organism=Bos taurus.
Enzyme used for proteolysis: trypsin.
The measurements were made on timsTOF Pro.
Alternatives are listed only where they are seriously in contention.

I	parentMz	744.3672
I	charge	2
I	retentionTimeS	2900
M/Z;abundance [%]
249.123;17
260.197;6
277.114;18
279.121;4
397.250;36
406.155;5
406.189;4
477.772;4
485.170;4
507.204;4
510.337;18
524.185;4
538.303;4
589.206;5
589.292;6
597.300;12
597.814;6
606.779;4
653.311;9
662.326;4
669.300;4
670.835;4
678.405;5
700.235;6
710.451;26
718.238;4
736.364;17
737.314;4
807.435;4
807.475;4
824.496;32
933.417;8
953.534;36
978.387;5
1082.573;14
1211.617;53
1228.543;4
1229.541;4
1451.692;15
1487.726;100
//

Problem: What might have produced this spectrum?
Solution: FEEEENSLLHLK
Posterior probability: 99%

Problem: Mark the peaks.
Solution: 249.12 [a2] | 260.20 [y2] | 277.11 [b2] | 397.25 [y3] | 406.16 [b3] | 510.34 [y4] | 597.30 [y10-H2O++] | 662.33 [y11-NH3++] | 670.84 [y11++] | 710.45 [y6] | 807.48 [y7-NH3] | 824.50 [y7] | 953.53 [y8] | 978.39 [b8] | 1082.57 [y9] | 1211.62 [y10] | 1228.54 [b10] | 1229.54 [b10 13C] | 1487.73 [prec]

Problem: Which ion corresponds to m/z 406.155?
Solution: m/z 406.155 is assigned as b3, that is, the first 3 residues (FEE), charge 1+.

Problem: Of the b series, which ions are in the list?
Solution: b2, b3, b8 and b10.